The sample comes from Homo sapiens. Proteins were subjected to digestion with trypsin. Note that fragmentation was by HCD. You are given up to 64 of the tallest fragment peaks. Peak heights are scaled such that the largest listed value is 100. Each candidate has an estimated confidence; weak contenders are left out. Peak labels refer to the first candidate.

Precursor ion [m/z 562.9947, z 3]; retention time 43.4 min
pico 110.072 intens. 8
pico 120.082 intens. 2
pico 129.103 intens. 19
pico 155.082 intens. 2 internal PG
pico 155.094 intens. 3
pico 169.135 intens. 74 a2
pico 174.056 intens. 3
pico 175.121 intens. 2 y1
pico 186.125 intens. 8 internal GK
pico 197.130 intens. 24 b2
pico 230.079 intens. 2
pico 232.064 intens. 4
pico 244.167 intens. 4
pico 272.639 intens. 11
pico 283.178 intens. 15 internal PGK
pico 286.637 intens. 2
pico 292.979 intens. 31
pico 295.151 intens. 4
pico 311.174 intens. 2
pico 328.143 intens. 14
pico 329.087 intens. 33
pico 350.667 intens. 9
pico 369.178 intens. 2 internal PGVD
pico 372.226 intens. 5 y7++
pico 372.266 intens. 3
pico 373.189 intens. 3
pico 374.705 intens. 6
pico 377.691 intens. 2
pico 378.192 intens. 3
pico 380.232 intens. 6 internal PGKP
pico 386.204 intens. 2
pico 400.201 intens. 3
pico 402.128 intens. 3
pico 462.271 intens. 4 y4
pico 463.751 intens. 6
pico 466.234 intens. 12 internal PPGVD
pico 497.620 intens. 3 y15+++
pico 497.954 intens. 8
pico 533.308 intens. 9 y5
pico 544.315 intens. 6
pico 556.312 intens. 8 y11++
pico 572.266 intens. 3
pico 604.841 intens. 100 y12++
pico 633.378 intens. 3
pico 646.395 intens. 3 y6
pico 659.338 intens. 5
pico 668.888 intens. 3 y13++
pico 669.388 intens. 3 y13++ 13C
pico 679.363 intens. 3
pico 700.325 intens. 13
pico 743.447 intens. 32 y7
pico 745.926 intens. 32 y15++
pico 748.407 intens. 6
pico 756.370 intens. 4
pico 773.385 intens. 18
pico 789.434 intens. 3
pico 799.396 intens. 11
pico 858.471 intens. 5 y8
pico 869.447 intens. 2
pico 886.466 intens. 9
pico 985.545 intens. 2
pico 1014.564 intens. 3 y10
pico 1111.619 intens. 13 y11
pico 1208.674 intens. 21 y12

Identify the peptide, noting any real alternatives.
1) PVPGKPPGVDPLASSLR: high